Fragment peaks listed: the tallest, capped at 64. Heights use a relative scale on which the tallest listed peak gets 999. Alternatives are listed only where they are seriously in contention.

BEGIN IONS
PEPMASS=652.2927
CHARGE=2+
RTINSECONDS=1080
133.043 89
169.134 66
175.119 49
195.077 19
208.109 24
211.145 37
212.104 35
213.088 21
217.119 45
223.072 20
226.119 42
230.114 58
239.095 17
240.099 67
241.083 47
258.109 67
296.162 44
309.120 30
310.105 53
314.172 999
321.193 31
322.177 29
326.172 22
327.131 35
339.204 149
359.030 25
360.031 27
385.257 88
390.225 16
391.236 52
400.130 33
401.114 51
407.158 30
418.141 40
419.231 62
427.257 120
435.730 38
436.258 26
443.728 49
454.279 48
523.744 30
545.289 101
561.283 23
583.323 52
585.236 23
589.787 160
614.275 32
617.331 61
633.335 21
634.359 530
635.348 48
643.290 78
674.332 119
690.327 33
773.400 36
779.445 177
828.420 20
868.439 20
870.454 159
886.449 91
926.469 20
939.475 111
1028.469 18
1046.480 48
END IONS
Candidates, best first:
* QEC(+57.02)P(+15.99)VEC(+57.02)PLR (good)
Mods: carbamidomethylation on C3, oxidation on P4 and carbamidomethylation on C7 | Calculated mass: 1302.5697 Da | Precursor error: +0.9 ppm | Explained intensity: 25% | Bond coverage: 7 of 9 | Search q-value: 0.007 | From protein: Histone-lysine N-methyltransferase SETD5 (SETD5, Q9C0A6) | Protein positions: 715-724 | Protein's organism: Homo sapiens | Precursor neutral mass: 1302.571 Da
Identified fragments:
- 133.043: immonium C(cam)
- 175.119: y(1)
- 230.114: a(2)
- 240.099: b(2)-H2O
- 241.083: b(2)-NH3
- 258.109: b(2)
- 385.257: y(3)
- 400.130: b(3)-H2O
- 401.114: b(3)-NH3
- 418.141: b(3)
- 443.728: y(7)++
- 523.744: y(8)++
- 545.289: y(4)
- 643.290: precursor-H2O++
- 674.332: y(5)
- 773.400: y(6)
- 868.439: y(7)-H2O
- 886.449: y(7)
- 1028.469: y(8)-H2O
- 1046.480: y(8)

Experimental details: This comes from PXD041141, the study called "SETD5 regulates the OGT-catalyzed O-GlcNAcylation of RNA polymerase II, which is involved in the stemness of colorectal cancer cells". The sample was prepared from Homo sapiens. The sample: material: cells; genotype: overexpression of Flag-tagged SETD5 and OGT; treatment: Thiamet-G (OGA inhibitor); extract: anti-FLAG immunoprecipitation, SETD5 gel band in-gel tryptic digest. The proteins had been digested by trypsin. Instrument used: Orbitrap Fusion Lumos. Fragmentation used: HCD.